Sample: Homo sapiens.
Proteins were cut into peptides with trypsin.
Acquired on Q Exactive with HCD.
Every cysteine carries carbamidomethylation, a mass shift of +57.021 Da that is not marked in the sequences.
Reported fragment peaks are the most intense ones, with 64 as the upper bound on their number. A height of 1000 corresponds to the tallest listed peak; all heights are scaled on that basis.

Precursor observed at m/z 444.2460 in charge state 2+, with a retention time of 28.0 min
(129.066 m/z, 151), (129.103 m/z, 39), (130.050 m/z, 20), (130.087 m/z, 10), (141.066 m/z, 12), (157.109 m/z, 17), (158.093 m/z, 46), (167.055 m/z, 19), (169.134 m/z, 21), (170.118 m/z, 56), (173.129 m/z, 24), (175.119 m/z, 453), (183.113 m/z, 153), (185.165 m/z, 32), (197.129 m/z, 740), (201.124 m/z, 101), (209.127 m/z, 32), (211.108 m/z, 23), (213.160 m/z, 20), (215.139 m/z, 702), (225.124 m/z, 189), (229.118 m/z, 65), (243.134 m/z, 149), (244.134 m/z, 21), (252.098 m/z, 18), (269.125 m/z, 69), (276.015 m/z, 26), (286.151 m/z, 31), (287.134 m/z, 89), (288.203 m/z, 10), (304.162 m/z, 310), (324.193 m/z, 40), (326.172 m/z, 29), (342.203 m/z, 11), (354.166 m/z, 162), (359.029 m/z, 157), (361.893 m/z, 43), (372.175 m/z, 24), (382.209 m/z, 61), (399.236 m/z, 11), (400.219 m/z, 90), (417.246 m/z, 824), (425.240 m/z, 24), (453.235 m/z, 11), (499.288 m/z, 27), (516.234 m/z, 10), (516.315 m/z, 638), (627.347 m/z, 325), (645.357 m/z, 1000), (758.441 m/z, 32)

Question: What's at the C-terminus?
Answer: That is arginine (R).

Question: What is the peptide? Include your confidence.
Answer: EIEVLER 0.95

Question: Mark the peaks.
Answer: 645.36 -> y5, 417.25 -> y3, 215.14 -> a2, 516.32 -> y4, 175.12 -> y1, 627.35 -> y5-H2O, 304.16 -> y2, 225.12 -> b2-H2O, 354.17 -> b3-H2O, 243.13 -> b2, 201.12 -> EV-CO internal, 400.22 -> y3-NH3, 287.13 -> y2-NH3, 229.12 -> EV internal, 158.09 -> y1-NH3, 324.19 -> IEV-H2O internal, 185.17 -> VL-CO internal, 758.44 -> y6, 286.15 -> y2-H2O, 499.29 -> y4-NH3, 372.18 -> b3, 211.11 -> EV-H2O internal, 213.16 -> VL internal, 157.11 -> y1-H2O, 342.20 -> IEV internal, 453.24 -> b4-H2O, 399.24 -> y3-H2O

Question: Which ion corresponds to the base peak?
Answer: The peak at m/z 645.357 is y5: the last 5 residues (EVLER), charge 1+.

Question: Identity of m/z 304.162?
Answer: Ion y2 is the peak at m/z 304.162: the last 2 residues (ER), charge 1+.